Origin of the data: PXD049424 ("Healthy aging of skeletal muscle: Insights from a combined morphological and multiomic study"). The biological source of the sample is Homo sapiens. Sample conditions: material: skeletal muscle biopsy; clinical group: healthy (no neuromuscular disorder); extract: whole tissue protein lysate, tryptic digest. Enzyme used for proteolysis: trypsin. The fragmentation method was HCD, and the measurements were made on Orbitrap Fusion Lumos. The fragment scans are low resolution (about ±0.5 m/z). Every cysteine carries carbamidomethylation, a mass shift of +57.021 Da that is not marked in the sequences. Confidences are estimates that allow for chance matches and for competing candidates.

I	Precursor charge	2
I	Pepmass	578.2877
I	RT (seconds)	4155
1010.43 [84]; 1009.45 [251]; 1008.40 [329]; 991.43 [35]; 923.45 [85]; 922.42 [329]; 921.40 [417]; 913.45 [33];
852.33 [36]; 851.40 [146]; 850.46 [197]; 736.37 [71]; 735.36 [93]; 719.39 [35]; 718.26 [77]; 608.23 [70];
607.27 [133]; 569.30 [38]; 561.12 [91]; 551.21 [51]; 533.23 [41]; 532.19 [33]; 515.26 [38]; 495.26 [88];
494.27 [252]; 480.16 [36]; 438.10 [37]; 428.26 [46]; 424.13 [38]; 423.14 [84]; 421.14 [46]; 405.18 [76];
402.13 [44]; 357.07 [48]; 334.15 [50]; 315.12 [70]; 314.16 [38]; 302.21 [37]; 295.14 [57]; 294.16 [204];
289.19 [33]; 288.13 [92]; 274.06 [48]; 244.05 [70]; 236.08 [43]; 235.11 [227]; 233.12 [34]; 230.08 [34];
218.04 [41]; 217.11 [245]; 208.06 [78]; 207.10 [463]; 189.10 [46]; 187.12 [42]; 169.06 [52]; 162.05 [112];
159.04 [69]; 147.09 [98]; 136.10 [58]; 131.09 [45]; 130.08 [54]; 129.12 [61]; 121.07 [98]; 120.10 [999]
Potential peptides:
  FSADQIAEFK (firm)
Intensity explained: 52%
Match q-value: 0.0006
Protein's organism: Homo sapiens
Neutral mass: 1154.561 Da
Stretches of unproven order: none
Ions assigned:
129.12  y1-H2O
147.09  y1
207.10  a2
217.11  b2-H2O
235.11  b2
288.13  b3-H2O
294.16  y2
405.18  y3-H2O
421.14  b4
423.14  y3
494.27  y4
495.26  y4 isotope
532.19  b5-NH3
569.30  precursor-H2O++
607.27  y5
608.23  y5 isotope
718.26  y6-NH3
719.39  y6-NH3 isotope
735.36  y6
850.46  y7
921.40  y8
1008.40  y9
1009.45  b9
1010.43  b9 isotope